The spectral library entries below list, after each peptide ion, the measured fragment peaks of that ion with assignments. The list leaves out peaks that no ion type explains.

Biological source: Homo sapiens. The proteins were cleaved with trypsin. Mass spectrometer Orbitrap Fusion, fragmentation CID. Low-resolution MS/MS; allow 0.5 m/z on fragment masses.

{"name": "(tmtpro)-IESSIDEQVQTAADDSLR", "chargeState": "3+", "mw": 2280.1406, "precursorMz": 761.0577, "x": [479.87, 488.81, 490.24, 539.92, 604.02, 605.33, 653.59, 676.35, 677.32, 747.39, 748.30, 768.07, 794.61, 803.64, 834.52, 839.19, 848.45, 949.51, 958.52, 959.46, 976.48, 977.46, 997.70, 1075.59, 1078.69, 1206.72, 1305.75, 1306.72], "rel_int": [8, 7, 11, 20, 23, 27, 100, 48, 16, 28, 16, 10, 97, 14, 18, 42, 20, 8, 11, 12, 24, 15, 12, 8, 7, 10, 15, 10], "ann": ["y9-H2O(2+)", "y9(2+)", "y4", "b7(2+)", "b8(2+)", "y5", "b9(2+)", "y6", "y6 13C", "y7", "y7 13C", "b11(2+)", "b12-H2O(2+)", "b12(2+)", "b5", "b13(2+)", "y8", "b6", "y9-H2O", "y9-NH3", "y9", "y9 13C", "b16(2+)", "y10", "b7", "b8", "b9", "b9 13C"]}
Posterior probability: 0.99

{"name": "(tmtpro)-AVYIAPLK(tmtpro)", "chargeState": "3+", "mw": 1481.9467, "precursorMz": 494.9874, "x": [331.30, 366.79, 376.28, 411.87, 451.31, 452.26, 564.47, 638.39, 661.49, 662.46, 751.40, 752.44, 822.53, 823.54], "rel_int": [100, 11, 19, 65, 14, 3, 3, 3, 31, 7, 5, 2, 31, 13], "ann": ["y3(2+)", "y4(2+)", "b1", "b5(2+)", "y1", "y1 13C", "y2", "b3", "y3", "y3 13C", "b4", "b4 13C", "b5", "b5 13C"]}
Posterior probability: 0.99

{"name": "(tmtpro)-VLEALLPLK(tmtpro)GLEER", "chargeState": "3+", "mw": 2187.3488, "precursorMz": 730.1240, "x": [304.13, 404.30, 603.26, 623.40, 646.45, 717.30, 718.49, 772.17, 784.48, 793.50, 830.42, 831.54, 893.27, 943.33, 1007.76, 1245.77, 1246.68], "rel_int": [15, 22, 20, 42, 17, 45, 21, 35, 14, 29, 44, 13, 58, 100, 40, 47, 28], "ann": ["y2", "b1", "y5", "y8(2+)", "b3", "b4", "b4 13C", "y11(2+)", "b9-H2O(2+)", "b9(2+)", "b5", "b5 13C", "y13(2+)", "b12(2+)", "b13(2+)", "y8", "y8 13C"]}
Posterior probability: 0.99

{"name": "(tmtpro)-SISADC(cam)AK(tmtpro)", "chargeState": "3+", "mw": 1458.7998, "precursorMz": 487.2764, "x": [341.87, 389.82, 434.99, 469.72, 478.51, 505.45, 522.42, 523.41, 592.41, 663.44, 778.46], "rel_int": [30, 26, 7, 75, 26, 100, 61, 14, 11, 14, 13], "ann": ["y3(2+)", "b5(2+)", "y5(2+)", "b6(2+)", "y6(2+)", "b7(2+) or b2", "y2", "y2 13C", "b3", "b4", "b5"]}
Posterior probability: 0.99

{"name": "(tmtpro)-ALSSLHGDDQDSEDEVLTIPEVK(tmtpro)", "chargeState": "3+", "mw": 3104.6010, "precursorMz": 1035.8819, "x": [776.52, 830.54, 888.16, 889.47, 952.66, 990.65, 991.80, 1002.24, 1058.76, 1100.33, 1103.71, 1109.25, 1156.80, 1165.82, 1328.35], "rel_int": [84, 4, 6, 9, 11, 7, 5, 24, 26, 71, 4, 17, 100, 22, 5], "ann": ["y4 or b5", "b13(2+)", "b14(2+)", "y13(2+) or y5", "b15(2+) or b7-H2O", "y6", "y6 13C", "b16(2+) or y15-H2O(2+)", "b17(2+)", "b18-H2O(2+)", "y7", "b18(2+)", "b19-H2O(2+) or y18-H2O(2+)", "y18(2+) or b19(2+)", "b22(2+)"]}
Posterior probability: 0.99